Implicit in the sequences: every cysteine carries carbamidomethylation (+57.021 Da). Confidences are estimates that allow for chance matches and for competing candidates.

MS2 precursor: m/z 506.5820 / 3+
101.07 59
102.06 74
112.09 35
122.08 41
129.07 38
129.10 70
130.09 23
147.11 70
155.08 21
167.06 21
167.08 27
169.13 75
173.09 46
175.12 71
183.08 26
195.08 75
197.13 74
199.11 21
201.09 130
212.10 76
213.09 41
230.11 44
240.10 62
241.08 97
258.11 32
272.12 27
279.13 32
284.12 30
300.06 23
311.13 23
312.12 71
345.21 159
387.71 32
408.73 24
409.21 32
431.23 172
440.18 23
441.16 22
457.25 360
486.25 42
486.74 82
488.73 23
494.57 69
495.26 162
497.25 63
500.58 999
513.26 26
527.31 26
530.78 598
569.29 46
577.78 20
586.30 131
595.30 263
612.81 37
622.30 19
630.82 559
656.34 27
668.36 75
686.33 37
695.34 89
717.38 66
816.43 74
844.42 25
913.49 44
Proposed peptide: QEAEAQSTEVNRR (almost certain, 99%)
Formula: C59H100N22O25 | Theoretical neutral mass: 1516.7230 Da | Error: +0.8 ppm | Share of listed intensity explained: 69% | Bond coverage: 8 of 12 | Precursor neutral mass: 1516.724 Da | Residues the ladder does not order: T8-R12
Fragment annotation:
m/z 101.07: a1
m/z 102.06: imm(E)
m/z 112.09: imm(R-NH3)
m/z 173.09: int(EA-CO)
m/z 175.12: y1
m/z 183.08: int(EA-H2O)
m/z 201.09: int(EA)
m/z 230.11: a2
m/z 240.10: b2-H2O
m/z 241.08: b2-NH3
m/z 258.11: b2
m/z 272.12: int(AEA)
m/z 311.13: b3-H2O
m/z 312.12: b3-NH3
m/z 387.71: y6++
m/z 431.23: y7++
m/z 440.18: b4-H2O
m/z 441.16: b4-NH3
m/z 486.25: y8-H2O++
m/z 486.74: y8-NH3++
m/z 495.26: y8++
m/z 500.58: prec-H2O+++
m/z 527.31: y4-NH3
m/z 530.78: y9++
m/z 586.30: y10-H2O++
m/z 595.30: y10++
m/z 622.30: y11-NH3++
m/z 630.82: y11++
m/z 656.34: y5-NH3
m/z 686.33: y12-H2O++
m/z 695.34: y12++
m/z 844.42: y7-NH3

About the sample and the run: Sampled organism(s): Marchantia polymorpha. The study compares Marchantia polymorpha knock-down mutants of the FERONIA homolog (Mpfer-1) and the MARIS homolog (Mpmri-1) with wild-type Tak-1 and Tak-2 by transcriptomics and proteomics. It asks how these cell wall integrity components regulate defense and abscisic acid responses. Conditions of this sample: run type: fraction series; material: thallus with rhizoids; pooled conditions: Tak-1, Tak-2, Mpfer-1, Mpmri-1; extract: strong cation exchange fractionation; fraction: SCX fraction 6. The proteins underwent trypsin digestion. Mass spectrometer Q Exactive Plus, fragmentation HCD.